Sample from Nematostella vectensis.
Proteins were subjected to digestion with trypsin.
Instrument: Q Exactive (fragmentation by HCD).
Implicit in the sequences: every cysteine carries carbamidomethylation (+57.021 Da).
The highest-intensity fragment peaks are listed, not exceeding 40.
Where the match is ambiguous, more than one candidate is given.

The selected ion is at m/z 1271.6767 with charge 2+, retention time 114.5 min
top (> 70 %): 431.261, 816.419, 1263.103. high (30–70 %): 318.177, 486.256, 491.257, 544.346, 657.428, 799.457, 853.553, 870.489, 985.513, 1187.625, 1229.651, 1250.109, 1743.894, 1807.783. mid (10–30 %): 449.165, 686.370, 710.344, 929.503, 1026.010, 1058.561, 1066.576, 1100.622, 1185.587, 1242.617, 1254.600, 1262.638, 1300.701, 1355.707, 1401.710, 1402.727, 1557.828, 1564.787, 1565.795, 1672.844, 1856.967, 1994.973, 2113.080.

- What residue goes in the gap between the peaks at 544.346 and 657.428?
  For a gap of 113.082, the match is leucine or isoleucine (L/I), with residue mass 113.084.

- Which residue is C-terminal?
  Lysine (K).

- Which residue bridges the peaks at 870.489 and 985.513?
  A difference of 115.024 is observed; it matches aspartate (D), residue mass 115.027.

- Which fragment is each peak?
  318.177 (y3 +GNK), 431.261 (y4 +L), 544.346 (y5 +I), 657.428 (y6 +L), 853.553 (y8 +PV), 1100.622 (y10 +SC), 1557.828 (y14), 1672.844 (y15 +D), 1743.894 (y16 +A), 1856.967 (y17 +L), 486.256 (b4), 686.370 (b6 +SL), 799.457 (b7 +L), 870.489 (b8 +A), 985.513 (b9 +D), 1242.617 (b11 +EQ), 1355.707 (b12 +L)

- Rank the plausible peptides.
  KELDSLLADEQLSSCPVLILGNK
Chance of being right: 99%

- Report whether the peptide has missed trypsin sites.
  Total missed: 1 (after K1).

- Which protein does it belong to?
  small monomeric GTPase (NEMVEDRAFT_v1g234402, A7RS05), residues 108 to 130.

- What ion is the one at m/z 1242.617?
  m/z: 1242.617 | Ion: b11 | Description: the first 11 residues (KELDSLLADEQ), charge 1+